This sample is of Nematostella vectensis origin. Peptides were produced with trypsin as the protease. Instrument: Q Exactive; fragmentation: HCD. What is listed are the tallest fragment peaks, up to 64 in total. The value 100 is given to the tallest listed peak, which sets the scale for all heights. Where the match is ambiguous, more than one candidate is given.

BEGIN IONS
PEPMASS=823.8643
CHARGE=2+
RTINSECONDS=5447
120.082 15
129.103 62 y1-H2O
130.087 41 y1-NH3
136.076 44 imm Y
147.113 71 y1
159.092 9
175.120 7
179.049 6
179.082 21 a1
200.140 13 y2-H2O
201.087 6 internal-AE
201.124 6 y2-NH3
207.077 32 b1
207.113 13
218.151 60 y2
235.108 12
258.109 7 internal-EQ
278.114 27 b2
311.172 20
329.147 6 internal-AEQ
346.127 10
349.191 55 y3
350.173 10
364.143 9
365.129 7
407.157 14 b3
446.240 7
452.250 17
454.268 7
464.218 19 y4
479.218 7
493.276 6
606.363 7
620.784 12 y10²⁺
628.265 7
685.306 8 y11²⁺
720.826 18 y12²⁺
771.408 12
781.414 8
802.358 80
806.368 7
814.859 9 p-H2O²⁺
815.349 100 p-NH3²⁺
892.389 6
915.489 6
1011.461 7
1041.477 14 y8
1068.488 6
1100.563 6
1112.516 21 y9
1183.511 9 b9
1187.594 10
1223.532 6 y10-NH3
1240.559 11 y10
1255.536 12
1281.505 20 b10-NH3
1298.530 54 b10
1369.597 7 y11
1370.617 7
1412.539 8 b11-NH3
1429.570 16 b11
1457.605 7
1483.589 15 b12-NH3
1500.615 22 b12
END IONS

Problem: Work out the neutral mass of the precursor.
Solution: Take the m/z, subtract 1.00728, multiply what remains by 2, and you get 1645.714 Da.

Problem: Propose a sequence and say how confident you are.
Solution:
#1 [Carbamyl]-YAEQAERYEDMAK, probability 85%

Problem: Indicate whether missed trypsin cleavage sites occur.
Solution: The enzyme failed to cut after R7, giving a count of 1.

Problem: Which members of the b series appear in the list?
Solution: b1, b2, b3, b9, b10, b11 and b12.

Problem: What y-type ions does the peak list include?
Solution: y1, y2, y3, y4, y8, y9, y10, y11 and y12.